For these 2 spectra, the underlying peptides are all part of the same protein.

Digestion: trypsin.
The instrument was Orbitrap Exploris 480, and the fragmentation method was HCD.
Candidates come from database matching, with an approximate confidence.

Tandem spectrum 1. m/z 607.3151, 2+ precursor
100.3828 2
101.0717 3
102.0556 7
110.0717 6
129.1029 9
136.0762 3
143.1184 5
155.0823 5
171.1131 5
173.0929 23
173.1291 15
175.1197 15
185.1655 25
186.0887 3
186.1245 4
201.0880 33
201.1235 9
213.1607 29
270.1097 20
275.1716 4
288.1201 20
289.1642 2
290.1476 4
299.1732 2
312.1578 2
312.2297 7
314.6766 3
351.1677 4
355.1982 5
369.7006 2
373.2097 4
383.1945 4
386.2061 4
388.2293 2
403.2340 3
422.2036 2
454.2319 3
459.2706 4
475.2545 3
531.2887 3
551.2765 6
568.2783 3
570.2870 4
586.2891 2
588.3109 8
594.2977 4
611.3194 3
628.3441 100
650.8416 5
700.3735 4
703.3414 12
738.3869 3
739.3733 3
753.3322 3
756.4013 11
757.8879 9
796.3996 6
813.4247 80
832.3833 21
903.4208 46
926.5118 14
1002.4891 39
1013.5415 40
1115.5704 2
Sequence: AESLGQPQLDR
Conf.: confident, 99%
Other candidates: none close
Labelled peaks: 101.0717 Q immonium, 102.0556 E immonium, 143.1184 internal LG-CO, 171.1131 internal LG, 173.0929 a2, 173.1291 internal SL-CO, 175.1197 y1, 186.0887 internal GQ, 201.0880 b2, 201.1235 internal SL, 270.1097 b3-H2O, 288.1201 b3, 290.1476 y2, 299.1732 internal LGQ, 314.6766 y5^2, 369.7006 y6-H2O^2, 383.1945 b4-H2O, 386.2061 y3-NH3, 403.2340 y3, 454.2319 internal PQLD, 531.2887 y4, 568.2783 b6-H2O, 586.2891 b6, 611.3194 y5-NH3, 628.3441 y5, 738.3869 y6-H2O, 739.3733 y6-NH3, 756.4013 y6, 796.3996 y7-NH3, 813.4247 y7, 926.5118 y8, 1013.5415 y9

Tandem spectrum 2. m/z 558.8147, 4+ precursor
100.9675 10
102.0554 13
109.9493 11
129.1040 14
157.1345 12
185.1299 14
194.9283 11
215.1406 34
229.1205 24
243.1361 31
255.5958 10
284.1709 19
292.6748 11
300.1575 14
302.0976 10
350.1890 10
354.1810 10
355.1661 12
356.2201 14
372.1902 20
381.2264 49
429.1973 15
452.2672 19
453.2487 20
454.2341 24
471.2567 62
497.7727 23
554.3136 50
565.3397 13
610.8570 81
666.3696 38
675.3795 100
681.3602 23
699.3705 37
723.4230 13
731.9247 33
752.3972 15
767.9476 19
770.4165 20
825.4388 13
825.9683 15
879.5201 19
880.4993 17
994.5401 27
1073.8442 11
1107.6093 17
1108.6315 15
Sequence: QATAVLDALELLDGEKIAPHK
Conf.: confident, 99%
Other candidates: none close
Labelled peaks: 102.0554 E immonium, 129.1040 y1-H2O, 157.1345 internal AL-CO, 185.1299 internal AL, 215.1406 internal LE-CO, 229.1205 internal LD, 243.1361 internal LE, 284.1709 y2, 300.1575 internal LDA, 302.0976 internal DGE, 354.1810 b4-H2O, 355.1661 b4-NH3, 356.2201 internal LEL, 372.1902 b4, 381.2264 y3, 429.1973 internal DALE, 452.2672 y4, 453.2487 b5-H2O, 454.2341 b5-NH3, 471.2567 b5, 497.7727 y9^2, 554.3136 y10^2, 565.3397 y5, 610.8570 y11^2, 666.3696 y12-H2O^2, 675.3795 y12^2, 681.3602 b7-H2O, 699.3705 b7, 731.9247 y13^2, 752.3972 b8-H2O, 770.4165 b8, 825.4388 b16-H2O^2, 879.5201 y8, 994.5401 y9, 1107.6093 y10

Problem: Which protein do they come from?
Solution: ATPase (C3Y92_05965, A0A4P6HI36, Solidesulfovibrio carbinolicus).

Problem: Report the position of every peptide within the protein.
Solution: AESLGQPQLDR (486-496), QATAVLDALELLDGEKIAPHK (723-743).

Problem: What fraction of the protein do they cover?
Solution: 3% (32 of 1243 residues).